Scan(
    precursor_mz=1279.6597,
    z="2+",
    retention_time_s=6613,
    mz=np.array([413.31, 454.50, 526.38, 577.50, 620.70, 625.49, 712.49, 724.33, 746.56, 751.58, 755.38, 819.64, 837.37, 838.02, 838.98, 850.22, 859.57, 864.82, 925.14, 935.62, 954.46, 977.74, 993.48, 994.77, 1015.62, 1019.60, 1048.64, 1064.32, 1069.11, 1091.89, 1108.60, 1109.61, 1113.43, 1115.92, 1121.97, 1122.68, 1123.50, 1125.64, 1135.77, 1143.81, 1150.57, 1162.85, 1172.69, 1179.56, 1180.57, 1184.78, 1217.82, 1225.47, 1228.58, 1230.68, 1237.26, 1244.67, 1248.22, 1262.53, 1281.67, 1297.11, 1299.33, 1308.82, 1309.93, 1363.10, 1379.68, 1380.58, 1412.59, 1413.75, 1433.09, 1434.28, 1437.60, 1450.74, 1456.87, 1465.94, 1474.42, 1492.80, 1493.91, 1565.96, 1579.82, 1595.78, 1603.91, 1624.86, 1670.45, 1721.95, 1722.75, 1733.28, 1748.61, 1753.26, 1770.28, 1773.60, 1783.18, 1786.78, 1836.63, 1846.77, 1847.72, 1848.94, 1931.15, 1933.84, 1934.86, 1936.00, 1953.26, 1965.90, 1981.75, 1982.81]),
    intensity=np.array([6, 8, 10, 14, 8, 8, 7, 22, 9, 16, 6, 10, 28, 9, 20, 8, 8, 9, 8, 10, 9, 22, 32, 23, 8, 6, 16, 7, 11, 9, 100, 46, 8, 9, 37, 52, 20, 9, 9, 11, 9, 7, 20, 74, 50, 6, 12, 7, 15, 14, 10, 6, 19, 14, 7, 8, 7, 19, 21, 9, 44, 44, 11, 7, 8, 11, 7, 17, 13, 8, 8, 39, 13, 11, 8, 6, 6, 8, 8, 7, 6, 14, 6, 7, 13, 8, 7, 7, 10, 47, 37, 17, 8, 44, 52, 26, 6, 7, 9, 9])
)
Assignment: TDVPVISPQELAEADGVLFGFPTR
Reliability: 0.99
Mods: none
Calculated monoisotopic mass: 2557.3064 Da
Mass error: -0.6 ppm
Share of listed intensity explained: 44%
Cleavages seen: 10 of 23
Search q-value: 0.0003
Observed mass: 2557.305 Da
Residues whose order the peaks leave open: T1-V3, V5-I6, P8-E10, A12-A14, G16-V17, F19-R24
Peak identities: 413.31 is b4 | 625.49 is b6 | 712.49 is b7 | 724.33 is y6 | 837.37 is y7 | 993.48 is y9 | 1108.60 is y10 | 1109.61 is y10 13C | 1121.97 is y21++ | 1179.56 is y11 or b11 | 1379.68 is y13 | 1380.58 is y13 13C | 1450.74 is b14 | 1492.80 is y14 | 1493.91 is y14 13C | 1603.91 is y15-H2O | 1721.95 is b17 | 1722.75 is b17 13C | 1846.77 is y17 | 1847.72 is y17 13C | 1933.84 is y18 | 1934.86 is y18 13C

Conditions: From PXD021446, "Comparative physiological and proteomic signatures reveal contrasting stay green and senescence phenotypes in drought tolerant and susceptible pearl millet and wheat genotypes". Species listed for the study: Triticum aestivum and [Pennisetum] glaucum subsp. monodii. Conditions of this sample: extract: total protein, SDS-PAGE pre-fractionated, in-gel tryptic digest. The peptides come from proteins digested with trypsin. MS/MS on LTQ Orbitrap Elite, fragmentation by CID. Fragment masses are of low resolution, good to about 0.5 m/z.